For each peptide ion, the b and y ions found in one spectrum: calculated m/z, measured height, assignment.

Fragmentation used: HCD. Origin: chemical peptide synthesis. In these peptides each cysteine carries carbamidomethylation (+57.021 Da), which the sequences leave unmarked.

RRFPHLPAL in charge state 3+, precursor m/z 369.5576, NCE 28
132.1019	183	y1
157.1084	4	b2(2+)
203.1390	13	y2
279.1690	5	b4(2+)
300.1918	48	y3
313.2095	5	b2
347.6984	568	b5(2+)
404.2405	999	b6(2+)
452.7668	254	b7(2+)
460.2779	10	b3
488.2854	458	b8(2+)
557.3307	13	b4
694.3896	42	b5
807.4736	13	b6
904.5264	6	b7

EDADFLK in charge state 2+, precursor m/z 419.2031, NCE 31
147.1128	999	y1
245.0768	64	b2
260.1969	448	y2
297.1683	29	y5(2+)
354.6818	37	y6(2+)
407.2653	518	y3
522.2922	560	y4
593.3293	856	y5
708.3563	196	y6

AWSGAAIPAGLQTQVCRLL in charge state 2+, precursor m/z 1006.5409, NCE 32
258.1237	37	b2
345.1557	6	b3
401.2871	8	y3
402.1772	14	b4
473.2143	61	b5
544.2514	179	b6
561.3177	31	y4
657.3355	71	b7
660.3862	14	y5
678.3768	71	y12(2+)
734.9189	24	y13(2+)
788.4447	10	y6
889.4924	32	y7
1017.5510	48	y8
1130.6350	15	y9
1187.6565	44	y10
1224.6372	24	b13
1258.6936	11	y11
1355.7463	999	y12
1468.8304	56	y13
1539.8676	42	y14

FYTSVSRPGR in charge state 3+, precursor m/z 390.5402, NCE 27
175.1190	19	y1
232.1404	1	y2
243.1508	2	y4(2+)
286.6668	11	y5(2+)
311.1390	25	b2
329.1932	40	y3
336.2010	23	y6(2+)
379.7170	114	y7(2+)
412.1867	2	b3
430.2408	999	y8(2+)
485.2943	2	y4
511.7725	500	y9(2+)
572.3263	10	y5
671.3947	5	y6
758.4268	7	y7
859.4744	2	y8

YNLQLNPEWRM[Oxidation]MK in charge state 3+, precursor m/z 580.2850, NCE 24
147.1128	48	y1
278.1135	497	b2
384.1882	14	y5(2+)
391.1976	141	b3
497.2359	215	y7(2+)
519.2562	17	b4
554.2573	261	y8(2+)
581.2898	44	y4
610.7994	515	y9(2+)
674.8287	413	y10(2+)
731.3707	999	y11(2+)
767.3691	49	y5
788.3922	273	y12(2+)
993.4645	131	y7
1107.5074	34	y8
1220.5914	18	y9

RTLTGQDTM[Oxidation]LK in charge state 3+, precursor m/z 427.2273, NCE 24
147.1128	71	y1
236.6475	36	b4(2+)
254.6436	21	y4(2+)
258.1561	91	b2
260.1969	61	y2
312.1571	37	y5(2+)
329.1876	18	b6(2+)
371.2401	645	b3
376.1864	62	y6(2+)
386.7010	16	b7(2+)
404.6971	24	y7(2+)
407.2323	74	y3
437.2249	7	b8(2+)
455.2209	18	y8(2+)
472.2878	571	b4
508.2799	302	y4
529.3093	436	b5
623.3069	999	y5
657.3679	97	b6
751.3655	92	y6
772.3948	26	b7
808.3869	134	y7
909.4346	11	y8
1020.4778	6	b9